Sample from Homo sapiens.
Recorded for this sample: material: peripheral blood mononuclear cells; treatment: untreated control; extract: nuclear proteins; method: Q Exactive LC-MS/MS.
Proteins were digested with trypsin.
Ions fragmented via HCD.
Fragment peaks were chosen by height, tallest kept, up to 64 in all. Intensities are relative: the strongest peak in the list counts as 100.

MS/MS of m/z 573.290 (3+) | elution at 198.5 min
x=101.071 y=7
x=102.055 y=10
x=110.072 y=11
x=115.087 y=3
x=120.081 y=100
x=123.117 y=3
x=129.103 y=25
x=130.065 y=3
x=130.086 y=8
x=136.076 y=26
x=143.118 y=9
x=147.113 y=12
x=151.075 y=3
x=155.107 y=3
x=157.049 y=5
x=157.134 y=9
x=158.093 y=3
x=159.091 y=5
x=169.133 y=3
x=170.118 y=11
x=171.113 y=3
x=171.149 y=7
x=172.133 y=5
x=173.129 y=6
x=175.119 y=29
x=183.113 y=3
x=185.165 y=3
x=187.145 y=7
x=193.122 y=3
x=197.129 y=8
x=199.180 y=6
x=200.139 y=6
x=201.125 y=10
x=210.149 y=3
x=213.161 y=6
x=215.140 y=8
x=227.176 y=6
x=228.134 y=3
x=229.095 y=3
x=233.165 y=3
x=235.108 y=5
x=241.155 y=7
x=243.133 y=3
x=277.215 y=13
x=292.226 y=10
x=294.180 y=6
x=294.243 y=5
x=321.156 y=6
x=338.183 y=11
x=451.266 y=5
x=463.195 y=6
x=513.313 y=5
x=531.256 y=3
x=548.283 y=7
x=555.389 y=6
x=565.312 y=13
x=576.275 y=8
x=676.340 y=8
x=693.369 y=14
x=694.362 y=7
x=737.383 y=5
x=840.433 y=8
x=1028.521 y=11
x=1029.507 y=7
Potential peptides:
1) FSNN[Deamidated]IISTFQNLYR [tentative, 40%]
2) FSN[Deamidated]NIISTFQNLYR [doubtful, 30%]
3) FSNNIISTFQNLYR with an M+1 precursor [doubtful, 20%]
4) FSNNIISTFQ[Deamidated]NLYR [doubtful, 5%]
Taxon: Homo sapiens | Measured neutral mass: 1716.848 Da
Peaks accounted for under the best match:
101.071	immonium Q
120.081	immonium F
136.076	immonium Y
158.093	y1-NH3
173.129	internal-IS-CO
175.119	y1
183.113	internal-IS-H2O
199.180	internal-II-CO
200.139	internal-NL-CO
201.125	internal-IS
227.176	internal-II
228.134	internal-NL
235.108	b2
321.156	a3
338.183	y2
451.266	y3
548.283	y4-NH3
565.312	y4
676.340	y5-NH3
693.369	y5
840.433	y6
1028.521	y8